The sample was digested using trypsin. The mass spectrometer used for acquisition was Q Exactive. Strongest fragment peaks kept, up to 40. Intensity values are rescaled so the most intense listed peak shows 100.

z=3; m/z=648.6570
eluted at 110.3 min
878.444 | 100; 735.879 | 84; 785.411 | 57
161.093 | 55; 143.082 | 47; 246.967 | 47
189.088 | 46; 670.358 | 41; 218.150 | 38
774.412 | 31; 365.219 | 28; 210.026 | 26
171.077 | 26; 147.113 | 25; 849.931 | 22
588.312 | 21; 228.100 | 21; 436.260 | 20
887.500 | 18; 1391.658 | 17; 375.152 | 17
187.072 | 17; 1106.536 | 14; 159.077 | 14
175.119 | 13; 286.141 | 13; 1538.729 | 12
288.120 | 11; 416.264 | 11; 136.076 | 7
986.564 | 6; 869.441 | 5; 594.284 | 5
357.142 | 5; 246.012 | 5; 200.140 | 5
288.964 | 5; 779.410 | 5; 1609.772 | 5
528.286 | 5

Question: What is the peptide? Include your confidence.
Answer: STGEVMGLDRDYALAFAK (confidence 0.98)

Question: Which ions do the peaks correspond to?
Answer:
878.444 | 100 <y16^2>; 735.879 | 84 <y13^2>; 785.411 | 57 <y14^2>
161.093 | 55 <a2>; 143.082 | 47 <unassigned>; 246.967 | 47 <unassigned>
189.088 | 46 <b2>; 670.358 | 41 <y12^2>; 218.150 | 38 <y2>
774.412 | 31 <unassigned>; 365.219 | 28 <y3>; 210.026 | 26 <unassigned>
171.077 | 26 <b2-H2O>; 147.113 | 25 <y1>; 849.931 | 22 <y15^2>
588.312 | 21 <unassigned>; 228.100 | 21 <b3-H2O>; 436.260 | 20 <y4>
887.500 | 18 <unassigned>; 1391.658 | 17 <unassigned>; 375.152 | 17 <b4>
187.072 | 17 <internal GE>; 1106.536 | 14 <unassigned>; 159.077 | 14 <internal TG>
175.119 | 13 <unassigned>; 286.141 | 13 <internal GEV>; 1538.729 | 12 <unassigned>
288.120 | 11 <internal TGE>; 416.264 | 11 <unassigned>; 136.076 | 7 <imm. Y>
986.564 | 6 <unassigned>; 869.441 | 5 <y16-H2O^2>; 594.284 | 5 <unassigned>
357.142 | 5 <b4-H2O>; 246.012 | 5 <unassigned>; 200.140 | 5 <y2-H2O>
288.964 | 5 <unassigned>; 779.410 | 5 <unassigned>; 1609.772 | 5 <unassigned>
528.286 | 5 <unassigned>

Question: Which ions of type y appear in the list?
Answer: y1, y2, y3, y4, y12, y13, y14, y15 and y16.

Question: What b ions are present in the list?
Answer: b2 and b4.

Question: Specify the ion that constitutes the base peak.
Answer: The m/z 878.444 peak is y16^2, meaning the last 16 residues (GEVMGLDRDYALAFAK), charge 2+.